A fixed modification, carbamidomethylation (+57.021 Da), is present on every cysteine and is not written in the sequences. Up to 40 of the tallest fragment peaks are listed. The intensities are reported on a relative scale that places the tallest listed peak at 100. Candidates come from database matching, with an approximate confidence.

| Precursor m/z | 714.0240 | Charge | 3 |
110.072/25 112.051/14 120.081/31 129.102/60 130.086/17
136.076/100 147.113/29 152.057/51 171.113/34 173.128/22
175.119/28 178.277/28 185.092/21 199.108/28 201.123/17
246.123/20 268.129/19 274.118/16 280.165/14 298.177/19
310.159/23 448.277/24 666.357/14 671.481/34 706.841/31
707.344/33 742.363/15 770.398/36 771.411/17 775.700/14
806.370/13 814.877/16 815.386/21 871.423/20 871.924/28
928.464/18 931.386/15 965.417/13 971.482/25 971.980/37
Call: TPSLITDYREYHTDTTVK (90%)
Mods: none
Theoretical neutral mass: 2139.0484 Da
Precursor error: +0.8 ppm
Explained intensity: 57%
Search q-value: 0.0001
Protein match: DNA topoisomerase 2-alpha (Top2a, Q01320)
Species: Mus musculus
Measured neutral mass: 2139.050 Da
Residues whose order the peaks leave open: T1-P2, S3-L4, T6-D7, Y8-D14, T15-V17
Interpreted peaks:
mz,ion
110.072,immonium H
129.102,y1-H2O
130.086,y1-NH3
136.076,immonium Y
147.113,y1
171.113,a2
199.108,b2
268.129,b3-H2O
280.165,int. PSL-H2O
298.177,int. PSL
448.277,y4
706.841,y11++
707.344,y11++ 13C
806.370,y13-NH3++
814.877,y13++
815.386,y13++ 13C
871.423,y14++
871.924,y14++ 13C
971.482,y16++
971.980,y16++ 13C

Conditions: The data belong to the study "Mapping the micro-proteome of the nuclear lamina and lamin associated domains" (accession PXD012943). The sample was sourced from Mus musculus. Digested with trypsin. Instrument and fragmentation method: LTQ Orbitrap, HCD.